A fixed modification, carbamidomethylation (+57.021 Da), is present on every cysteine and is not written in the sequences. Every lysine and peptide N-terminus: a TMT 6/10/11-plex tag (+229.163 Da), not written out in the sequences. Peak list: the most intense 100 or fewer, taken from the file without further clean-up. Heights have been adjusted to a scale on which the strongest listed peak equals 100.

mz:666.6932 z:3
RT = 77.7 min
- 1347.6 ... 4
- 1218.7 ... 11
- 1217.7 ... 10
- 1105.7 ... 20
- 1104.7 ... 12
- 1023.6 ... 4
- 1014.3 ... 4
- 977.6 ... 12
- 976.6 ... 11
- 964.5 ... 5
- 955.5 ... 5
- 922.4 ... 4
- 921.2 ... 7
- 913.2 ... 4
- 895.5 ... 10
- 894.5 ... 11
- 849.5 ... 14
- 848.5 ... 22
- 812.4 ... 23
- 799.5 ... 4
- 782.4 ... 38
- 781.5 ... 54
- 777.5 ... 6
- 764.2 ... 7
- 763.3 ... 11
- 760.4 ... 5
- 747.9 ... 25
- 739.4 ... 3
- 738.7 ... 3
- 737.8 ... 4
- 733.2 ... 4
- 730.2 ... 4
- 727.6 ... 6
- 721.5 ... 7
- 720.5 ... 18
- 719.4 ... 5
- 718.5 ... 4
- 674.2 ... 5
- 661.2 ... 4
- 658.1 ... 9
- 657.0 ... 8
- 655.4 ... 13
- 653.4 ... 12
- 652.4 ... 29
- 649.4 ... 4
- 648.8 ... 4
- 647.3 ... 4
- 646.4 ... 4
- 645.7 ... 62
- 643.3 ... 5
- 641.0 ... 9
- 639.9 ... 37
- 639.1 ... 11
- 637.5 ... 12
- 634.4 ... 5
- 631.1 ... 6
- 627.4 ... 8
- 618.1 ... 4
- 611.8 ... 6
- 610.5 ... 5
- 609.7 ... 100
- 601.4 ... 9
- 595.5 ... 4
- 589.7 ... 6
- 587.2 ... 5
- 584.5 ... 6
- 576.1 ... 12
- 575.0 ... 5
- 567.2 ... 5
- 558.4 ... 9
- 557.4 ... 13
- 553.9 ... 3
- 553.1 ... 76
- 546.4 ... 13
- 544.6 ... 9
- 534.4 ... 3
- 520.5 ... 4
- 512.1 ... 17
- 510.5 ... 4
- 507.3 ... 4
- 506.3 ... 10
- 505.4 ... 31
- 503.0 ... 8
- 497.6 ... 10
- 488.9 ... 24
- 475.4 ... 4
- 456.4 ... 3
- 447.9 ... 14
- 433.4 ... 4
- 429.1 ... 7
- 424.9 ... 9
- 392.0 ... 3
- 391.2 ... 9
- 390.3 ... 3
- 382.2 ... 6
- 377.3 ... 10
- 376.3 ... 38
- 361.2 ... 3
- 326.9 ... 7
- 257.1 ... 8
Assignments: y1 +K = 376.3, y2 +E = 505.4, y3 +M[+15.9949] = 652.4, y4 +E = 781.5, y4^2 = 391.2, y5 +I = 894.5, y5^2 = 447.9, y6^2 +Q = 512.1, y7^2 +Q = 576.1, y8^2 +Q = 639.9, b3 +VEV = 557.4, b4 +Y = 720.5, b5 +Q = 848.5, b5^2 = 424.9, b6 +Q = 976.6, b6^2 = 488.9, b7 +Q = 1104.7, b7^2 = 553.1, b8 +I = 1217.7, b8^2 = 609.7, y3-H2O = 634.4, y1 iso1 = 377.3, y2 iso1 = 506.3, y3 iso1 = 653.4, b5 iso1 = 849.5
Potential peptides:
1. VEVYQQQIEM[+15.9949]EK, 0.99
Modifications: oxidation on M10
Explained intensity: 51%
Bond coverage: 9 of 11
From protein: Microtubule-actin cross-linking factor 1, isoforms 6/7 (MACF1, O94854)
Protein positions: 2288-2299
Protein's organism: Homo sapiens
Observed mass: 1997.058 Da
Residues whose order the peaks leave open: V1-V3

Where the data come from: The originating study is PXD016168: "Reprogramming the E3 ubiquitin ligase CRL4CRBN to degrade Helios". Sample from Homo sapiens. Sample conditions: run type: fraction series; strain: Jurkat; material: cells; health: T-cell acute lymphoblastic leukemia cell line; time: 4 hours; tmt channels: vehicle (DMSO) x3, ALV1 1 µM, ALV2 1 µM; fraction: 11. Protein cleavage by trypsin. Fragmentation: CID; instrument: Orbitrap Fusion Lumos. The fragment scans are low resolution (about ±0.5 m/z).